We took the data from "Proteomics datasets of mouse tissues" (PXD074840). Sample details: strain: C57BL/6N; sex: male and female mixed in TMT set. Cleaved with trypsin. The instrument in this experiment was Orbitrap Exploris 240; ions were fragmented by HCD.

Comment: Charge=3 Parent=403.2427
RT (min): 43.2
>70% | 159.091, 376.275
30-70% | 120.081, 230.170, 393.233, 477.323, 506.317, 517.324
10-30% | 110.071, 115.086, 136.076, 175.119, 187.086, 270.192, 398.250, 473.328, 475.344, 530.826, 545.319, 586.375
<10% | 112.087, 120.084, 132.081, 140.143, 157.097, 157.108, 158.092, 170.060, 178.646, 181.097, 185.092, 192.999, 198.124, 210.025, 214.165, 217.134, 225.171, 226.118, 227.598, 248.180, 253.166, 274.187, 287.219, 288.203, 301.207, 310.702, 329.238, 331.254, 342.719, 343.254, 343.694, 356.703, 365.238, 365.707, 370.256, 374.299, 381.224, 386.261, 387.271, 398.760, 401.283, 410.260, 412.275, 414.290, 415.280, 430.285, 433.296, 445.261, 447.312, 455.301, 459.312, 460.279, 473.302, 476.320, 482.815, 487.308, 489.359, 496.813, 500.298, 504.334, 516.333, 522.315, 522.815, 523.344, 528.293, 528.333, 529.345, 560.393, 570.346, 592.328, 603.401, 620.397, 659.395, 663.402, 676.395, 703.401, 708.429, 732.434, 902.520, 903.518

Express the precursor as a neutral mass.
Neutral mass: 1206.706 Da; formula: (m/z − 1.00728) × 3.

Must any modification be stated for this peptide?
Yes, it is modified: a TMT 6/10/11-plex tag on K7.

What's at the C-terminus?
K = lysine.

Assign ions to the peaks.
376.28	y1 +K[+229.1629]
477.32	y2 +T
663.40	y3 +W
270.19	b2 +RL
398.25	b3 +Q
545.32	b4 +F
459.31	y2-H2O
253.17	b2-NH3
381.22	b3-NH3
528.29	b4-NH3
370.26	a3
517.32	a4
112.09	imm R-NH3
120.08	imm F
159.09	imm W
230.17	intact tag

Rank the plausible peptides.
RLQFWTK[+229.1629]
Est. probability: 98%